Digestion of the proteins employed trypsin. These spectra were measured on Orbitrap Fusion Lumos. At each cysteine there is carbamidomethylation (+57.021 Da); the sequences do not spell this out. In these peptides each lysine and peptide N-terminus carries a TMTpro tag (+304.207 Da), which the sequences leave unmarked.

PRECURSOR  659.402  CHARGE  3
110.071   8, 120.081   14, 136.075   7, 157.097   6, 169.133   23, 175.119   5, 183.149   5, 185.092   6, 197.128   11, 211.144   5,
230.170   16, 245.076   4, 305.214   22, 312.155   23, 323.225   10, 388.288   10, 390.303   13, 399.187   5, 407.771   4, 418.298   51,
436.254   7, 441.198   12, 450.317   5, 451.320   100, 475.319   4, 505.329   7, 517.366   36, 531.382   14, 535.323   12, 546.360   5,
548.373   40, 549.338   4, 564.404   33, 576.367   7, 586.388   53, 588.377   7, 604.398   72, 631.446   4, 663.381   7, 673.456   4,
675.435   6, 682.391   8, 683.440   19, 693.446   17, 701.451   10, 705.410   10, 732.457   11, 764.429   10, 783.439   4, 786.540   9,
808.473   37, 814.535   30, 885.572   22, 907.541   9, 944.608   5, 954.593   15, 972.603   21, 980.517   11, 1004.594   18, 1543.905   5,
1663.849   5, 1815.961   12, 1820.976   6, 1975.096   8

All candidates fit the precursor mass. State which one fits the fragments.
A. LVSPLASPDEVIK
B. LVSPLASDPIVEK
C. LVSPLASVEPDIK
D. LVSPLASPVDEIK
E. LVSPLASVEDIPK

D, sequence LVSPLASPVDEIK. The b and y ion matches total 11 for A, 9 for B, 10 for C, 13 for D and 10 for E.

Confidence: confident
Peaks accounted for: 451.320 y(1) | 564.404 y(2) | 693.446 y(3) | 808.473 y(4) | 907.541 y(5) | 1004.594 y(6) | 418.298 b(1) | 517.366 b(2) | 604.398 b(3) | 701.451 b(4) | 814.535 b(5) | 885.572 b(6) | 972.603 b(7) | 675.435 y(3)-H2O | 586.388 b(3)-H2O | 683.440 b(4)-H2O | 954.593 b(7)-H2O | 390.303 a(1) | 673.456 a(4) | 786.540 a(5) | 944.608 a(7) | 157.097 internal-SP-CO | 169.133 internal-PV-CO | 183.149 internal-PL-CO | 185.092 internal-SP | 197.128 internal-PV | 211.144 internal-PL | 245.076 internal-DE | 312.155 internal-PVD | 399.187 internal-SPVD | 441.198 internal-PVDE | 305.214 tag ion